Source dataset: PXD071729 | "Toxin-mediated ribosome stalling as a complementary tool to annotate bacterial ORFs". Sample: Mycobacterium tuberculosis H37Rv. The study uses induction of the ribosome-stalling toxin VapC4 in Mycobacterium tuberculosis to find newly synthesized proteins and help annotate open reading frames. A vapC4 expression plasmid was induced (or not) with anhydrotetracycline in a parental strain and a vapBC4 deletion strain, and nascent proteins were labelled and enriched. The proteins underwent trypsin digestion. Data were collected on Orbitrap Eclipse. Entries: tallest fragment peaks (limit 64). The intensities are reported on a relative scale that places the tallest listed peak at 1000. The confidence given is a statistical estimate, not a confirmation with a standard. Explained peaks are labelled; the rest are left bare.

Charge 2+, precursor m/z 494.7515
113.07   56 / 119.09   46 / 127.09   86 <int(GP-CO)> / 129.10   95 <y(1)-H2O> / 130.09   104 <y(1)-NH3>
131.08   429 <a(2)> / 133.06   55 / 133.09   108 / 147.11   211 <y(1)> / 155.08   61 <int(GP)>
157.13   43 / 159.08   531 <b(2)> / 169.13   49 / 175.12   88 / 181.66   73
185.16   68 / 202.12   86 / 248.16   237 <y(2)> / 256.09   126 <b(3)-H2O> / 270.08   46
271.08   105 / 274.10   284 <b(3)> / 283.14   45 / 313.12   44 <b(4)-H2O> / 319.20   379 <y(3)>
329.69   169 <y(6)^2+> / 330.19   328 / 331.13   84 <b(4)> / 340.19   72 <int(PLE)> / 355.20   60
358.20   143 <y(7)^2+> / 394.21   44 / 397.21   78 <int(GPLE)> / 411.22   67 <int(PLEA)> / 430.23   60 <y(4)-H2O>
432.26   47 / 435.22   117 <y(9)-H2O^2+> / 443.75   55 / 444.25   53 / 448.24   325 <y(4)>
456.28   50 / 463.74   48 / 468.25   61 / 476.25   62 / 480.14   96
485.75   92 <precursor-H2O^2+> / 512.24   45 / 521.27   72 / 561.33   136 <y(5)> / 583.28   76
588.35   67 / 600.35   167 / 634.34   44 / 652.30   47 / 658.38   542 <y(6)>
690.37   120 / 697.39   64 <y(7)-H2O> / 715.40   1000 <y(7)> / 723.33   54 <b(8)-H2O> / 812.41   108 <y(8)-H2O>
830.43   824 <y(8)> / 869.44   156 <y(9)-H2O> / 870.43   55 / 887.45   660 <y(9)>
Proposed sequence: TGDGPLEATK
Confidence: very high
Modified residues: none
Formula: C41H69N11O17
Cleavages seen: 9 of 9
Organism: Mycobacterium tuberculosis
Precursor neutral mass: 987.488 Da